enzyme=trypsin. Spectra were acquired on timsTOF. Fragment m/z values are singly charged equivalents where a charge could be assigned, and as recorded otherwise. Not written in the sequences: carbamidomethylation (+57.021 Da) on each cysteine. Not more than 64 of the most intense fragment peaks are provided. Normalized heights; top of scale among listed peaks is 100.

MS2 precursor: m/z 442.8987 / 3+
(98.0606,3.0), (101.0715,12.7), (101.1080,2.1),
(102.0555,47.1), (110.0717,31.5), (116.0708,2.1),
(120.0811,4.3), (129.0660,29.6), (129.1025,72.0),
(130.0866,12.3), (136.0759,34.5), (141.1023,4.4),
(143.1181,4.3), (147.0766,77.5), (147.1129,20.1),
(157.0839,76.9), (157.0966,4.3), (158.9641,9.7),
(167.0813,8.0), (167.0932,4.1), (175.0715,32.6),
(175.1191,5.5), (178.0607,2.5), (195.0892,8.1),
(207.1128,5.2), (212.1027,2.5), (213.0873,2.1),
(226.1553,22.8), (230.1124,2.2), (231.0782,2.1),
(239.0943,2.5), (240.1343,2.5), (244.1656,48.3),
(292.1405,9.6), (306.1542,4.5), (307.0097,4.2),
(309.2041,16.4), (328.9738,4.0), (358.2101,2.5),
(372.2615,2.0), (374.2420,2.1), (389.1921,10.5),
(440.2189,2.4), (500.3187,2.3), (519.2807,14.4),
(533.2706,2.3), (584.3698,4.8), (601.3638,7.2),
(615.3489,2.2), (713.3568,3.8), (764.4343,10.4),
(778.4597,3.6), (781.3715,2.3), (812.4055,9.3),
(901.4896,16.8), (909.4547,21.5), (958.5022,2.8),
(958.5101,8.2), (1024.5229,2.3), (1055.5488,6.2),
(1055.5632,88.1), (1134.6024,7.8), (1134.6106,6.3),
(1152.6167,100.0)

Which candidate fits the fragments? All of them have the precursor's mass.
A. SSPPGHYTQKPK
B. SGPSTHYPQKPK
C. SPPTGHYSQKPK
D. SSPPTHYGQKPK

A - SSPPGHYTQKPK. A count of matched b and y ions gives 11 for A, 4 for B, 5 for C and 8 for D.

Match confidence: confident, 99%
Ions assigned: {"101.0715": "imm Q", "101.1080": "imm K", "110.0717": "imm H", "129.1025": "y1-18", "130.0866": "y1-17", "136.0759": "imm Y", "147.0766": "a2", "147.1129": "y1", "167.0932": "int(GH-28)", "175.0715": "b2", "195.0892": "int(GH)", "212.1027": "int(TQ-18)", "226.1553": "y2-18", "230.1124": "int(TQ)", "244.1656": "y2", "292.1405": "int(PGH)", "358.2101": "int(TQK)", "372.2615": "y3", "389.1921": "int(PPGH)", "500.3187": "y4", "519.2807": "y9-18^2", "601.3638": "y5", "764.4343": "y6", "901.4896": "y7", "958.5101": "y8", "1055.5632": "y9", "1134.6024": "y10-18", "1152.6167": "y10"}